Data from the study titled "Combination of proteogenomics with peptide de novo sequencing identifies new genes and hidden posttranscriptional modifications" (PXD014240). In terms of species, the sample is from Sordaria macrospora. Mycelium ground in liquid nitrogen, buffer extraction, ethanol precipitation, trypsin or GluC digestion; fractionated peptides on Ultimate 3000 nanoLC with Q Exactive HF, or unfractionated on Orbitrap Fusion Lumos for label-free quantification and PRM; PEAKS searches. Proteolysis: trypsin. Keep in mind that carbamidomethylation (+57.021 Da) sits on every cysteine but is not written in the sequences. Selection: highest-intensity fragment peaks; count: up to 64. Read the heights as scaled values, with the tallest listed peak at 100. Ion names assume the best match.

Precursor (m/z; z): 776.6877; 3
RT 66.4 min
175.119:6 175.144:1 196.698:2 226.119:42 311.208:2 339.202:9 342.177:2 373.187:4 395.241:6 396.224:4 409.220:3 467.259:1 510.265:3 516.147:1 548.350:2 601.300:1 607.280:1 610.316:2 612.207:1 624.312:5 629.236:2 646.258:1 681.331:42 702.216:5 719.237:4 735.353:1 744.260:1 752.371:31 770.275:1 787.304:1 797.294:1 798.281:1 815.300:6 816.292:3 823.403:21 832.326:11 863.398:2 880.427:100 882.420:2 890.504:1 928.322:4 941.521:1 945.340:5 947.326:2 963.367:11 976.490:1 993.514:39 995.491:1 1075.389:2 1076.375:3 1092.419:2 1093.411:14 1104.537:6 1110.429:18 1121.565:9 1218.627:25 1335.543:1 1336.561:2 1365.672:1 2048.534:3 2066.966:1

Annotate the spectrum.
* 880.427 = y9
* 681.331 = y6
* 226.119 = int(PQ)
* 993.514 = y10
* 752.371 = y7
* 1218.627 = y12
* 823.403 = y8
* 1110.429 = b10
* 1093.411 = b10-NH3
* 963.367 = b9
* 832.326 = b8
* 1121.565 = y11
* 339.202 = int(PQL)
* 175.119 = y1
* 815.300 = b8-NH3
* 1104.537 = y11-NH3
* 702.216 = b7-NH3
* 624.312 = y5
* 945.340 = b9-H2O
* 396.224 = int(PQLG)
* 719.237 = b7
* 373.187 = int(FPQ)
* 409.220 = y3
* 510.265 = y4
* 863.398 = y9-NH3
* 342.177 = int(NNI)
* 1092.419 = b10-H2O
* 1335.543 = b12
* 1365.672 = y13
* 467.259 = int(PQLGA)
* 735.353 = y7-NH3
* 601.300 = y12-NH3^2
* 607.280 = y5-NH3
* 976.490 = y10-NH3
* 2066.966 = y19-H2O

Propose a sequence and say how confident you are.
{"ADGSCNNIMFPQLGAAGNTYAR": "firm"}

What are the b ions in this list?
b7, b8, b9, b10 and b12.

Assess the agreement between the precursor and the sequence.
A theoretical m/z of 776.6880 puts the error at -0.4 ppm.

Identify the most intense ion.
The peak at m/z 880.427 is y9: the last 9 residues (GAAGNTYAR), charge 1+.